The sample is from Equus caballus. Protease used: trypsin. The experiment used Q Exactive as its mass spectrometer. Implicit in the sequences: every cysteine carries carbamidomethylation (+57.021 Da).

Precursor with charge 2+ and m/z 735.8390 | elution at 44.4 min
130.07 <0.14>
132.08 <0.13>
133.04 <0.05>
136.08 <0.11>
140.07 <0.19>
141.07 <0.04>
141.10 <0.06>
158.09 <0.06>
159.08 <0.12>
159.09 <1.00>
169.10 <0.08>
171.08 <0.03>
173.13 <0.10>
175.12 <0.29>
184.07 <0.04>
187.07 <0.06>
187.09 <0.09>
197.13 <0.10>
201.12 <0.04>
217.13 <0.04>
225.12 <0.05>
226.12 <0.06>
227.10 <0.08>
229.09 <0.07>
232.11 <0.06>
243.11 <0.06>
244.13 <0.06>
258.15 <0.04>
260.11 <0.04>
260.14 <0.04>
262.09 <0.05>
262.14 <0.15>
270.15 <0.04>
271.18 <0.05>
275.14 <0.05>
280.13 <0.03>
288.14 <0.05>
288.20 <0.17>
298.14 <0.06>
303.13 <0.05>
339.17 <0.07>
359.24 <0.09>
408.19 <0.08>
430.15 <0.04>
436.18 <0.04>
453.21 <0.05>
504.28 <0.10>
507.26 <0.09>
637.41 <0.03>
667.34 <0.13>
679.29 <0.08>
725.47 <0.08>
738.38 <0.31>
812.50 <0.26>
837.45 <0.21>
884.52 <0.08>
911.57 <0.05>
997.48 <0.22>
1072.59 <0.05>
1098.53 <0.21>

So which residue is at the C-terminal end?
That is arginine (R).

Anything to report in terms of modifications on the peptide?
Yes, record deamidation on Q10.

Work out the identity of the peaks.
y1+	175.12
y2+	288.20
y4+	504.28
y5+	667.34
y6+	738.38
y7+	837.45
y8+	997.48
y9+	1098.53
b2+	187.07
y1-NH3+	158.09
y2-NH3+	271.18
a2+	159.08
int. CV-CO	232.11
int. CV	260.11
int. WT-CO	260.14
int. TC	262.09
int. WT	288.14
immonium C(cam)	133.04
immonium Y	136.08
immonium W	159.09

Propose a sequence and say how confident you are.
{"GEWTCVAYSQ(deam)LR": "98%"}

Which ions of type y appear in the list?
y1, y2, y4, y5, y6, y7, y8 and y9.

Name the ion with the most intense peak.
m/z: 159.09 | Ion: immonium W | Description: the immonium ion of tryptophan